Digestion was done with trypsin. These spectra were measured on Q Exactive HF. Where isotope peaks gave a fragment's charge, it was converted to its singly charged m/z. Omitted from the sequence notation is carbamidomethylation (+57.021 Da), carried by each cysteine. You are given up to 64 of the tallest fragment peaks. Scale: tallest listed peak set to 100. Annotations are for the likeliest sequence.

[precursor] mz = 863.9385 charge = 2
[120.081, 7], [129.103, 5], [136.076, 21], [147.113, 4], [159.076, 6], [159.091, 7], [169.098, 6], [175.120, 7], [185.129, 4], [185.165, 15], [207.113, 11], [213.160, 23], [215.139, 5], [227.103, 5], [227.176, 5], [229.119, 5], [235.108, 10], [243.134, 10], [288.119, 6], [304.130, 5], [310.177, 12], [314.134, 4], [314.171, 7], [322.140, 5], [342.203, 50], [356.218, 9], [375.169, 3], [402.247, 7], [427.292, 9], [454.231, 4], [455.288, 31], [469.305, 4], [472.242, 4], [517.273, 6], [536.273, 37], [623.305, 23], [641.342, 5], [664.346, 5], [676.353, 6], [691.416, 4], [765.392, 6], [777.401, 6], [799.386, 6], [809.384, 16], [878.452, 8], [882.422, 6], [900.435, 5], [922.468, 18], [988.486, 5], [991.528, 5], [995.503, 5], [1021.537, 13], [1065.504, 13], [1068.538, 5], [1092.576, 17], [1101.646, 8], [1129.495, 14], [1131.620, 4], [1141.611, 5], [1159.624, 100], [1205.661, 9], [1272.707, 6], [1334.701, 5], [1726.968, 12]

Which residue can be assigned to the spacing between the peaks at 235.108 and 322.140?
gap=87.032; residue=serine (S); residue mass=87.032

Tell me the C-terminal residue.
The residue is lysine (K).

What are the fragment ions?
- 129.103: y1-H2O
- 136.076: immonium Y
- 147.113: y1
- 159.091: immonium W
- 207.113: a2
- 235.108: b2
- 288.119: internal SAE
- 304.130: b3-H2O
- 310.177: y2
- 314.134: internal SPE
- 314.171: internal AEL
- 322.140: b3
- 375.169: b4-H2O
- 536.273: y4
- 623.305: y5
- 809.384: y6
- 922.468: y7
- 1021.537: y8
- 1092.576: y9
- 1205.661: y10
- 1334.701: y11

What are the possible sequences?
YASAELAVLWSPEYK (confidence 0.99)

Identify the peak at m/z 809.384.
Ion: y6. m/z: 809.384. Corresponds to the last 6 residues (WSPEYK), charge 1+.